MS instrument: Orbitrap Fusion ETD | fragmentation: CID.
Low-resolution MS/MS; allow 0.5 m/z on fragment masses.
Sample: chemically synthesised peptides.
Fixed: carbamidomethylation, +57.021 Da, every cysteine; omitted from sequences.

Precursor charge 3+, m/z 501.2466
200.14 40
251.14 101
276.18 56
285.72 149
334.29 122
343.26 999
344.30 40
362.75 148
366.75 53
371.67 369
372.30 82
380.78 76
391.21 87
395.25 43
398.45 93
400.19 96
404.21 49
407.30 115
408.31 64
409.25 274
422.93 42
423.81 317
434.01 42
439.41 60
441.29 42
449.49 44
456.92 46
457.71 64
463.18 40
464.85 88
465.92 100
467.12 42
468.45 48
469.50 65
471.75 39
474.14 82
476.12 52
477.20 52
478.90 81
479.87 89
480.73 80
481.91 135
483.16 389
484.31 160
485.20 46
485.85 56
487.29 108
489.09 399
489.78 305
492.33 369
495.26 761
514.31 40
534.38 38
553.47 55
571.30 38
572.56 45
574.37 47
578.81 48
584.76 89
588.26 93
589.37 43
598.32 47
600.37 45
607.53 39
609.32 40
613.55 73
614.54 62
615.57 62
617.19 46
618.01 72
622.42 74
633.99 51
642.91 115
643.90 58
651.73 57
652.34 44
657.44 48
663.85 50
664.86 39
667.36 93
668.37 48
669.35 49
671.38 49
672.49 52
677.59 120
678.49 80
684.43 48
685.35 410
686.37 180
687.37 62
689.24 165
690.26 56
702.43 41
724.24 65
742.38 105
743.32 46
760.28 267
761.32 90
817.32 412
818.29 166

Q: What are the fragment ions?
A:
276.18: y2
404.21: y3
251.14: y4++
588.26: y5
685.35: y6
343.26: y6++
742.38: y7
371.67: y7++
407.30: y8++
464.85: y9++
200.14: b2
689.24: b7
760.28: b8
817.32: b9
409.25: b9++
667.36: y6-H2O
362.75: y7-H2O++
642.91: y13-H2O++
400.19: b9-H2O++
492.33: b11-H2O++
495.26: parent-H2O+++
589.37: y5 isotope
686.37: y6 isotope
690.26: b7 isotope
761.32: b8 isotope
818.29: b9 isotope

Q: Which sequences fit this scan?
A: {"AKASSEDAGPSPQTR": "99%"}

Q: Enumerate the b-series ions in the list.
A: b2, b7, b8 and b9.

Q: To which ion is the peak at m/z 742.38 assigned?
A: The ion y7 accounts for m/z 742.38: the last 7 residues (GPSPQTR), charge 1+.

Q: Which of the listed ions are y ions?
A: y2, y3, y4, y5, y6, y7, y8 and y9.

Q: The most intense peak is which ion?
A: It is y6++ at m/z 343.26: the last 6 residues (PSPQTR), charge 2+.